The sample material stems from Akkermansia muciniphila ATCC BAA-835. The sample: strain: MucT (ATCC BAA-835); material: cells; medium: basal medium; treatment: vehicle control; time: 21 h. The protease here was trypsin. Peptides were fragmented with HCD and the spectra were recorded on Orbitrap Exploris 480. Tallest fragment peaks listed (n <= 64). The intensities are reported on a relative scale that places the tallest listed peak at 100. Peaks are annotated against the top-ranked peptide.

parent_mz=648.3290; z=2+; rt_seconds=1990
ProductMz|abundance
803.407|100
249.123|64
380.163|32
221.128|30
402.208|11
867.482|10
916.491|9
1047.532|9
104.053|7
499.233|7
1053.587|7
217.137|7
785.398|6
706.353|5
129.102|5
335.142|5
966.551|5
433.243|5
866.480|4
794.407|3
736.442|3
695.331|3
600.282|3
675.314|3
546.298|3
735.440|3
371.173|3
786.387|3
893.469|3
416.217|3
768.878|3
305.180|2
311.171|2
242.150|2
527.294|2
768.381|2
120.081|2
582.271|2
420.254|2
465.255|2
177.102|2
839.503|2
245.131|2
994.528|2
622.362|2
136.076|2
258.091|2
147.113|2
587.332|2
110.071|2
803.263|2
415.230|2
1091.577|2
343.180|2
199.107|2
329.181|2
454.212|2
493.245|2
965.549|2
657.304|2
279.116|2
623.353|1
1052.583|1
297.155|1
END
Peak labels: y_1 +K 147.11; y_3 +TG 305.18; y_4 +Q 433.24; y_7 +GCI 706.35; y_8 +P 803.41; y_8^2 402.21; y_9 +I 916.49; y_10 +M 1047.53; b_2 +TF 249.12; b_3 +M 380.16; b_4 +I 493.25; y_1-H2O 129.10; y_4-H2O 415.23; y_4-NH3 416.22; y_8-H2O 785.40; y_8-NH3 786.39; a_2 221.13; a_4 465.26; int MI-CO 217.14; int MI 245.13; int PGC 258.09; int FM 279.12; int IPGC 371.17; int PGCIQ 499.23; int PGCIQT 600.28; immonium M 104.05; immonium F 120.08
Proposed peptide: TFMIPGCIQTGK, 99%
Elemental formula: C57H94N14O16S2
Precursor error: +1.6 ppm
Matched intensity: 76%
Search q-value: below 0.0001
Protein's organism: Akkermansia muciniphila
Order not fixed by the main ion series: T1-F2, G6-I8, T10-G11
Probably co-isolated: AGLSVMIEAFKK/2 at m/z 647.36, with b_3 242.15; b_4 329.18; y_6 735.44; y_7 866.48; y_8 965.55; y_9 1052.58